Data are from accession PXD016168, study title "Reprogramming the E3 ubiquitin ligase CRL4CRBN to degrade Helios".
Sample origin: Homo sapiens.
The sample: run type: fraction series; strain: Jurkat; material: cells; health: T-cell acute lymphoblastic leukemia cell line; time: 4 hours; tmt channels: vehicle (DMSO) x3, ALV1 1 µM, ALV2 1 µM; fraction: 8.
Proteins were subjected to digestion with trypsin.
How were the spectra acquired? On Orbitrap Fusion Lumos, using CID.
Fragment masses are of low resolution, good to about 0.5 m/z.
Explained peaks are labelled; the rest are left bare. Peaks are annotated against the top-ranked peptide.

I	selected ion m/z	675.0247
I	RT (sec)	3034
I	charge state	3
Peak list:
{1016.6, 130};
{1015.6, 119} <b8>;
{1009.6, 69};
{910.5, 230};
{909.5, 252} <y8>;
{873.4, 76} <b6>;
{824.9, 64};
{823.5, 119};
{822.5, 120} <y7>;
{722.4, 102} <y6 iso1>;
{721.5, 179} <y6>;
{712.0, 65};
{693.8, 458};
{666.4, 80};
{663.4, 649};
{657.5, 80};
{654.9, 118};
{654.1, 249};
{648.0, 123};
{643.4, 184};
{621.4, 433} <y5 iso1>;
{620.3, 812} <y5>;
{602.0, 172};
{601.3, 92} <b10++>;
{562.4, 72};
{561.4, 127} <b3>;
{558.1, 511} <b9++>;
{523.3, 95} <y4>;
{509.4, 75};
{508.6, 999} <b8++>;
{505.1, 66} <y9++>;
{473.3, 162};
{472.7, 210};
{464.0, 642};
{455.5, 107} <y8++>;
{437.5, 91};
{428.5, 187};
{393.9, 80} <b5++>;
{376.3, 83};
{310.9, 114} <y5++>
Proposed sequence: (+229.16)-LSMPQSAAVSTTPPHNR
Match confidence: 0.99
Also possible: none
Mods: a TMT 6/10/11-plex tag on the N-terminus
Explained intensity: 50%
Bond coverage: 9 of 16
Protein: Ral GTPase-activating protein subunit beta (RALGAPB, Q86X10)
Residues: 368-384
Taxon: Homo sapiens
Precursor neutral mass: 2022.052 Da
Residues whose order the peaks leave open: L1-M3, P4-Q5, P14-R17